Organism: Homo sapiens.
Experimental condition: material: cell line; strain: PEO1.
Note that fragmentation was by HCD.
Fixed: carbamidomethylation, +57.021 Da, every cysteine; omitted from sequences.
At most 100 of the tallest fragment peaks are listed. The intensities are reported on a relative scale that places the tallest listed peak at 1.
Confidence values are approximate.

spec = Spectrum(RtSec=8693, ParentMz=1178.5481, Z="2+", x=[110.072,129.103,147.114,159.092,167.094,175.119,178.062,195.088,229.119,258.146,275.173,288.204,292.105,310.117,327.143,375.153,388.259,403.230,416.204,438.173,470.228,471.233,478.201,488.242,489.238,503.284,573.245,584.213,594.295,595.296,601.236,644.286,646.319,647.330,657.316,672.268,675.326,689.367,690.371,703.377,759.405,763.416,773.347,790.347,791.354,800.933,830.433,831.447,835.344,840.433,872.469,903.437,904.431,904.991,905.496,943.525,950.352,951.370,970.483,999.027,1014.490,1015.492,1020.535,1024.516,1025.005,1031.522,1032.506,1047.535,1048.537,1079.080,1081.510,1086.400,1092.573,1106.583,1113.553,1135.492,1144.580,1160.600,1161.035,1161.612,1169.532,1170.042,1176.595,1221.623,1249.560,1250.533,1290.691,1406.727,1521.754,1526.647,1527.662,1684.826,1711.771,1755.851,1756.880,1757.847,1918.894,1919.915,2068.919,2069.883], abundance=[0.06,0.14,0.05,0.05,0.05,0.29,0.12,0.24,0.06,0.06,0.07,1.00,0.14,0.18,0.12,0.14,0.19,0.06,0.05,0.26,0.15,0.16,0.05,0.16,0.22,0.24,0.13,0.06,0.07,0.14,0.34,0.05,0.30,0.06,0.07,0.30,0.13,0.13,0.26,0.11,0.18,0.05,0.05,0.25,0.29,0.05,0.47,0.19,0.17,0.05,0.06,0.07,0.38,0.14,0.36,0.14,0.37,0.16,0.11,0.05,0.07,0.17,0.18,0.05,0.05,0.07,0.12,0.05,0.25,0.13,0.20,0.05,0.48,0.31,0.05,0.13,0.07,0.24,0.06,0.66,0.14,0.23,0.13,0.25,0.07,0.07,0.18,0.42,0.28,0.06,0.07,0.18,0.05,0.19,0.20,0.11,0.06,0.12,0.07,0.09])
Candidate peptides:
- GHDQYAYDGKDYIALNEDLR | very likely
- GHN(deam)QYAYDGKDYIALNEDLR | long shot
Mods: none
Chemical formula: C103H150N28O36
Monoisotopic mass: 2355.0768 Da
Measured neutral mass: 2355.082 Da
Order taken from the database: G1-H2, G9-K10, N16-E17
Fragment ions, assuming the first:
175.119	y1
288.204	y2
403.230	y3
646.319	y5
759.405	y6
830.433	y7
943.525	y8
1106.583	y9
1221.623	y10
1406.727	y12
1521.754	y13
1684.826	y14
1755.851	y15
1918.894	y16
1081.510	y18^2
195.088	b2
310.117	b3
438.173	b4
601.236	b5
672.268	b6
835.344	b7
950.352	b8
1135.492	b10
1526.647	b13
2068.919	b18
1015.492	y17-17^2
292.105	b3-18
584.213	b5-17
790.347	b14-18^2
167.094	a2
573.245	a5
1169.532	parent-18^2
1170.042	parent-17^2
229.119	internal DL
110.072	immonium H
1527.662	b13 13C